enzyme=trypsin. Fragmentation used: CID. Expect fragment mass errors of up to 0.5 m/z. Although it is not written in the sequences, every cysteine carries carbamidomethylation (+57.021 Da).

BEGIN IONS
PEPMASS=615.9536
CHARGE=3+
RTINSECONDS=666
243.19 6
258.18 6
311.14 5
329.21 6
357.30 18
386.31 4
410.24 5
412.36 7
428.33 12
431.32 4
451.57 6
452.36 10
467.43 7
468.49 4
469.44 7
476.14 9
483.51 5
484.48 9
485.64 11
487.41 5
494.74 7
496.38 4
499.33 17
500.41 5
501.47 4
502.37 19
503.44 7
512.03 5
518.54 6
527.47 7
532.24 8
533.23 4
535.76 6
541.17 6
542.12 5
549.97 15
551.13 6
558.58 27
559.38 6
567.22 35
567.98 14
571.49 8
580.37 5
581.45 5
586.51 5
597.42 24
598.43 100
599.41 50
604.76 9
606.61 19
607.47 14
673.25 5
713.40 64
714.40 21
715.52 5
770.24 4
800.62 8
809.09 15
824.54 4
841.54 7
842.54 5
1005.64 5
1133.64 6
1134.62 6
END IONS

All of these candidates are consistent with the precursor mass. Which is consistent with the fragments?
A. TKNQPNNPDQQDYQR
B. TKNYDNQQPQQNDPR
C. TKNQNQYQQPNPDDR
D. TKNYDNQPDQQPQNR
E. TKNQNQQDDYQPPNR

It's C: TKNQNQYQQPNPDDR. Matches (b and y ions) = 2 for A, 4 for B, 11 for C, 3 for D and 9 for E.

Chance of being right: 99%
Peaks accounted for: y6^2+ 357.30 | y8^2+ 485.64 | y4 502.37 | y9^2+ or b9^2+ 567.22 | b5 586.51 | y6 713.40 | y13^2+ 809.09 | y7 841.54 | y7 isotope 842.54 | b8 1005.64 | b9 1133.64